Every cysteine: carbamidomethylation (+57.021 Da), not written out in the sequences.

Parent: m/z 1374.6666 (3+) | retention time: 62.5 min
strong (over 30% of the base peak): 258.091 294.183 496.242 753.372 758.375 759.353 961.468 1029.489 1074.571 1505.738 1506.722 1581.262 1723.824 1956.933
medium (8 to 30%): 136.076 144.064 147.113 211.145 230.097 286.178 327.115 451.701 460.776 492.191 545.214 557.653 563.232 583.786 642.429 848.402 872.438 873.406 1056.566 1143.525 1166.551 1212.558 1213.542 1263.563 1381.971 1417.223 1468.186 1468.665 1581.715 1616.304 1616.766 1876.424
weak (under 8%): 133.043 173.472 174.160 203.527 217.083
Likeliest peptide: LPCSFATLALLGSYTIQ[Deamidated]SELGDYDPELHGVDYVSDFK (prob. 65%)
Neutral mass: 4120.978 Da
Fragment assignments: 147.113 [y1]; 294.183 [y2]; 496.242 [y4]; 758.375 [y6]; 873.406 [y7]; 1029.489 [y9]; 1166.551 [y10]; 583.786 [y10 2+]; 1505.738 [y13]; 753.372 [y13 2+]; 1468.186 [y26 2+]; 1581.262 [y28 2+]; 1616.766 [y29 2+]; 1723.824 [y31 2+]; 1876.424 [y34 2+]; 211.145 [b2]; 961.468 [b9]; 1074.571 [b10]; 759.353 [b7-H2O]; 872.438 [b8-H2O]; 1056.566 [b10-H2O]; 1616.304 [b30-H2O 2+]; 217.083 [Q[Deamidated]S internal]; 230.097 [PC-CO internal]; 258.091 [PC internal]; 286.178 [ATL internal]; 492.191 [PCSF internal]; 563.232 [PCSFA internal]; 133.043 [Imm-C(cam)]; 136.076 [Imm-Y]

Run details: Source organism: Homo sapiens. Conditions of this sample: material: lens fiber cells; extract: urea-insoluble fraction; lens region: outer nucleus. Protease for the digest: trypsin. MS instrument: Q Exactive | fragmentation: HCD.